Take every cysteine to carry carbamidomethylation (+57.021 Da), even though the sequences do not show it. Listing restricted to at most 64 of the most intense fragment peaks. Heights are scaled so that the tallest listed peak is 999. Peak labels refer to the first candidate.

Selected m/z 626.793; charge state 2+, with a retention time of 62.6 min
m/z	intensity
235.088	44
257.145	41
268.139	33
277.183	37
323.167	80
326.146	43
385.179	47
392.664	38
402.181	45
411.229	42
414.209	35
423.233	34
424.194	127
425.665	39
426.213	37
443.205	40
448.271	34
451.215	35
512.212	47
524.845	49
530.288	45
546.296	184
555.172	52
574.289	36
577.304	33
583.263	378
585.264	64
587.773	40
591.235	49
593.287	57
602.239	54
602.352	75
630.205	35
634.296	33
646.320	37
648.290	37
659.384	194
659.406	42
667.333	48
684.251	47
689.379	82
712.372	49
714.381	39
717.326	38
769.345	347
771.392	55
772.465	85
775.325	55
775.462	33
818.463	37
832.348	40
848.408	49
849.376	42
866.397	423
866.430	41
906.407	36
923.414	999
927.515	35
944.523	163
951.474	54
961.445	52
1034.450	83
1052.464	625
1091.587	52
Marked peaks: 423.23 [y3] | 583.26 [y4] | 769.35 [y5] | 385.18 [y5^2] | 866.40 [y6] | 923.41 [y7] | 1052.46 [y8] | 849.38 [y6-NH3] | 906.41 [y7-NH3] | 1034.45 [y8-H2O] | 591.24 [int. PWCF]
Peptide: SIEGPWCFTR (0.99)
Bond coverage: 6 of 9; Neutral mass: 1251.571 Da; Order not shown by the fragments: S1-I2, F8-R10

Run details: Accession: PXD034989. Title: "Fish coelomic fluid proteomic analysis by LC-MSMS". Proteolysis: trypsin. Acquisition was done on timsTOF Pro.